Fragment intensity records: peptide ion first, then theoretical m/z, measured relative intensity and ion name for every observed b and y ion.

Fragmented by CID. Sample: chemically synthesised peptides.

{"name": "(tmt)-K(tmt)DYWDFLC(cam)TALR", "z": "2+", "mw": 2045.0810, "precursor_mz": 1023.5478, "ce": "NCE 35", "peakList": [[359.24, 1.1, "y3"], [460.29, 4.2, "y4"], [587.43, 8.4, "b1"], [620.32, 4.2, "y5"], [657.35, 6.3, "b6++"], [702.46, 44.2, "b2"], [713.89, 4.2, "b7++"], [730.34, 1.1, "y11++"], [733.40, 2.1, "y6"], [793.91, 10.5, "b8++"], [844.43, 5.3, "b9++"], [865.52, 4.2, "b3"], [879.95, 9.5, "b10++"], [880.47, 100.0, "y7"], [936.49, 7.4, "b11++"], [995.50, 23.2, "y8"], [1051.60, 6.3, "b4"], [1166.62, 74.8, "b5"], [1181.58, 8.4, "y9"], [1313.69, 3.2, "b6"], [1344.64, 48.4, "y10"], [1426.78, 5.3, "b7"], [1459.67, 10.5, "y11"], [1586.81, 2.1, "b8"], [1687.86, 3.2, "b9"], [1758.89, 4.2, "b10"], [1871.98, 8.4, "b11"]]}

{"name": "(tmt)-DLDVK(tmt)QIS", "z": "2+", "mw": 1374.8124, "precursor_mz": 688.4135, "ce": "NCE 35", "peakList": [[345.20, 20.0, "b1"], [347.19, 2.0, "y3"], [458.28, 7.0, "b2"], [515.32, 5.0, "b5++"], [516.32, 32.0, "y7++"], [573.31, 62.0, "b3"], [579.35, 15.0, "b6++"], [635.89, 100.0, "b7++"], [672.38, 9.0, "b4"], [704.45, 7.0, "y4"], [803.52, 32.0, "y5"], [918.55, 5.0, "y6"], [1029.63, 1.0, "b5"], [1031.63, 6.0, "y7"]]}

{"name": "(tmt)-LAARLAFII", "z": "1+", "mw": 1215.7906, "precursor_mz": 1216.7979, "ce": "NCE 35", "peakList": [[343.25, 1.2, "b1"], [414.29, 16.3, "b2"], [485.33, 9.3, "b3"], [641.43, 25.6, "b4"], [732.48, 5.8, "y6"], [754.51, 8.1, "b5"], [803.51, 7.0, "y7"], [825.55, 5.8, "b6"], [874.55, 7.0, "y8"], [972.62, 53.5, "b7"], [1085.70, 100.0, "b8"]]}

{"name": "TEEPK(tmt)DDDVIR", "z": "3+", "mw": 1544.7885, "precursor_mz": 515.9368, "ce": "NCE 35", "peakList": [[175.12, 1.0, "y1"], [231.10, 25.0, "b2"], [288.20, 2.0, "y2"], [360.14, 22.0, "b3"], [387.27, 3.0, "y3"], [407.73, 2.0, "b5++"], [457.19, 1.0, "b4"], [465.24, 5.0, "b6++"], [502.30, 7.0, "y4"], [522.76, 1.0, "b7++"], [545.31, 3.0, "y7++"], [593.84, 100.0, "y8++"], [617.33, 4.0, "y5"], [629.80, 1.0, "b9++"], [658.36, 95.0, "y9++"], [686.35, 3.0, "b10++"], [722.88, 2.0, "y10++"], [732.35, 3.0, "y6"]]}

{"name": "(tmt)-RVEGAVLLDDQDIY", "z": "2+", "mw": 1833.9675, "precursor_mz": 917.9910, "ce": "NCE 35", "peakList": [[477.80, 2.0, "b7++"], [534.34, 3.0, "b8++"], [591.86, 15.0, "b9++"], [614.38, 4.0, "b3"], [649.37, 30.0, "b10++"], [671.40, 1.0, "b4"], [713.40, 5.0, "b11++"], [742.44, 3.0, "b5"], [770.91, 100.0, "b12++"], [827.45, 33.0, "b13++"], [841.51, 7.0, "b6"], [881.39, 1.0, "y7"], [954.59, 6.0, "b7"], [1067.68, 5.0, "b8"], [1182.70, 6.0, "b9"], [1297.73, 5.0, "b10"], [1540.82, 1.0, "b12"]]}

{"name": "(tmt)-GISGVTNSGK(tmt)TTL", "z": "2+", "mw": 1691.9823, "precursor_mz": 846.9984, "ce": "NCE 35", "peakList": [[287.19, 18.0, "b1"], [400.28, 38.0, "b2"], [418.26, 1.0, "y6++"], [475.28, 1.0, "y7++"], [487.31, 30.0, "b3"], [525.80, 1.0, "y8++"], [544.33, 45.0, "b4"], [575.34, 4.0, "y9++"], [603.85, 3.0, "y10++"], [643.40, 62.0, "b5"], [647.36, 3.0, "y11++"], [680.40, 83.0, "b10++"], [691.46, 13.0, "y4"], [703.91, 8.0, "y12++"], [730.93, 88.0, "b11++"], [744.45, 38.0, "b6"], [748.48, 35.0, "y5"], [781.45, 100.0, "b12++"], [835.51, 31.0, "y6"], [858.49, 27.0, "b7"], [945.52, 23.0, "b8"], [949.55, 39.0, "y7"], [1002.54, 10.0, "b9"], [1050.60, 85.0, "y8"], [1149.67, 16.0, "y9"], [1206.69, 37.0, "y10"], [1293.72, 54.0, "y11"], [1359.80, 2.0, "b10"], [1406.81, 9.0, "y12"]]}

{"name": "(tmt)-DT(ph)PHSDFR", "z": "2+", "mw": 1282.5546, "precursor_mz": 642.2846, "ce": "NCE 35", "peakList": [[322.19, 52.0, "y2"], [345.20, 11.0, "b1"], [437.21, 2.0, "y3"], [524.25, 3.0, "y4"], [526.21, 37.0, "b2"], [555.23, 1.0, "b7++"], [661.31, 1.0, "y5"], [758.36, 100.0, "y6"], [760.32, 4.0, "b4"], [939.37, 4.0, "y7"], [962.38, 44.0, "b6"], [1109.45, 2.0, "b7"]]}

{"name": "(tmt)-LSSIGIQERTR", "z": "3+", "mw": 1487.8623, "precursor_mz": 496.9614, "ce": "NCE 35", "peakList": [[175.12, 14.0, "y1"], [216.64, 25.0, "y3++"], [276.17, 10.0, "y2"], [281.16, 2.0, "y4++"], [343.25, 10.0, "b1"], [345.19, 6.0, "y5++"], [401.73, 7.0, "y6++"], [430.29, 18.0, "b2"], [432.27, 7.0, "y3"], [486.78, 15.0, "y8++"], [517.32, 44.0, "b3"], [530.30, 7.0, "y9++"], [561.31, 7.0, "y4"], [573.81, 38.0, "y10++"], [607.36, 29.0, "b9++"], [630.40, 53.0, "b4"], [657.88, 39.0, "b10++"], [687.42, 100.0, "b5"], [689.37, 12.0, "y5"], [800.51, 25.0, "b6"], [802.45, 2.0, "y6"], [859.47, 3.0, "y7"], [928.57, 4.0, "b7"], [1057.61, 12.0, "b8"], [1059.59, 1.0, "y9"]]}

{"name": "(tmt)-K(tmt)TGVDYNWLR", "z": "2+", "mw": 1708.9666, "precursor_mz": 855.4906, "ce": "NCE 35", "peakList": [[474.28, 3.0, "y3"], [480.30, 7.0, "b5++"], [587.43, 11.0, "b1"], [588.33, 4.0, "y4"], [618.85, 13.0, "b7++"], [688.48, 3.0, "b2"], [711.89, 16.0, "b8++"], [745.50, 2.0, "b3"], [751.39, 100.0, "y5"], [768.43, 11.0, "b9++"], [844.57, 3.0, "b4"], [866.42, 3.0, "y6"], [959.59, 94.0, "b5"], [1022.51, 6.0, "y8"], [1122.66, 2.0, "b6"], [1123.55, 14.0, "y9"], [1236.70, 4.0, "b7"], [1422.78, 4.0, "b8"], [1535.86, 11.0, "b9"]]}

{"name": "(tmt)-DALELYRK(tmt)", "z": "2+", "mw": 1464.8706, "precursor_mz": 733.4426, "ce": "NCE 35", "peakList": [[345.20, 8.0, "b1"], [376.28, 20.0, "y1"], [404.77, 3.0, "y4++"], [416.23, 4.0, "b2"], [525.83, 2.0, "y6++"], [529.32, 6.0, "b3"], [532.38, 2.0, "y2"], [545.81, 6.0, "b7++"], [561.35, 100.0, "y7++"], [658.36, 15.0, "b4"], [695.44, 3.0, "y3"], [771.45, 3.0, "b5"], [808.52, 9.0, "y4"], [934.51, 1.0, "b6"], [937.57, 4.0, "y5"], [1050.65, 3.0, "y6"], [1090.61, 10.0, "b7"], [1121.69, 7.0, "y7"]]}

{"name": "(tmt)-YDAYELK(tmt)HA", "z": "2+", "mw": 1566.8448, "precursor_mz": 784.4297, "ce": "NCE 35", "peakList": [[227.11, 2.0, "y2"], [349.23, 1.0, "y4++"], [393.23, 9.0, "b1"], [413.75, 1.0, "y5++"], [495.28, 6.0, "y6++"], [508.26, 64.0, "b2"], [530.80, 2.0, "y7++"], [579.30, 16.0, "b3"], [584.37, 18.0, "y3"], [588.32, 5.0, "y8++"], [671.38, 100.0, "b7++"], [697.46, 39.0, "y4"], [739.91, 70.0, "b8++"], [742.36, 15.0, "b4"], [826.50, 10.0, "y5"], [871.40, 25.0, "b5"], [984.49, 13.0, "b6"], [989.56, 15.0, "y6"], [1060.60, 54.0, "y7"], [1175.63, 14.0, "y8"], [1341.75, 8.0, "b7"]]}

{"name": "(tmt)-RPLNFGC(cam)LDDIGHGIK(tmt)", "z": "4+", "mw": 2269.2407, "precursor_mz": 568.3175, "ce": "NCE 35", "peakList": [[355.73, 2.0, "b4++"], [429.26, 6.0, "b5++"], [596.41, 11.0, "b3"], [707.37, 2.0, "y11++"], [710.45, 100.0, "b4"], [740.46, 3.0, "y5"], [765.90, 4.0, "b11++"], [794.41, 17.0, "b12++"]]}